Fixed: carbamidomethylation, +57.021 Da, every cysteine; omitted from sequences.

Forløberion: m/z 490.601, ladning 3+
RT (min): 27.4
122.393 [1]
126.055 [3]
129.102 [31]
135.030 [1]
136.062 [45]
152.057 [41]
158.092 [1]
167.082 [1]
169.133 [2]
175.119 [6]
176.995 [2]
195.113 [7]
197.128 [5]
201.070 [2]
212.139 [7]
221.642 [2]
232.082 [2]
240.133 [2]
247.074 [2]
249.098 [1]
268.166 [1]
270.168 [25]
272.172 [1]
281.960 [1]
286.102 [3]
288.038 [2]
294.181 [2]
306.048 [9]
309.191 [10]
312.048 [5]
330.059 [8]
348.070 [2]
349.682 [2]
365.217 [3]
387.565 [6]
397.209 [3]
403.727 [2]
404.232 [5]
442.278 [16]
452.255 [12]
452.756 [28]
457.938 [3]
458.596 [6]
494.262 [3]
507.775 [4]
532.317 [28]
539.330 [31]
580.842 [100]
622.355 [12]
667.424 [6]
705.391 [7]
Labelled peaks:
- y1 +R, 175.119
- y4 +PVA, 442.278
- y4(2+), 221.642
- y5 +P, 539.330
- y5(2+), 270.168
- y6 +K, 667.424
- y10(2+), 532.317
- y11(2+) +P, 580.842
- y11(3+), 387.565
- y1-NH3, 158.092
- b2-H3PO4, 212.139
- b3-H3PO4, 309.191
- b7-H3PO4, 705.391
- precursor-H3PO4(3+), 457.938
- int PV-CO, 169.133
- int PP, 195.113
- int PV, 197.128
- int PVA, 268.166
- int PPV, 294.181
- int PPVA, 365.217
- int PVAE, 397.209
- int PPVAE, 494.262
- int PPVAEK, 622.355
Proposed sequence: T(ph)KPPVAEKPPVAR
Match probability: 99%
Other possibilities: n/a
Chemical formula: C63H109N18O20P
Calculated monoisotopic mass: 1468.7803 Da
Bond coverage: 6 of 12
Order taken from the database: T1-K2, P4-E7, P10-A12

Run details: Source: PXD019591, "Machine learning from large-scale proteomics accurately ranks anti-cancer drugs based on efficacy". Species: Homo sapiens. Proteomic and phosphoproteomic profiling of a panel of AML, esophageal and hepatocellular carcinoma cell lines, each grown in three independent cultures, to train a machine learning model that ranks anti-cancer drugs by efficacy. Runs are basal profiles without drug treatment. Protease: trypsin. Spectra were acquired on Q Exactive Plus.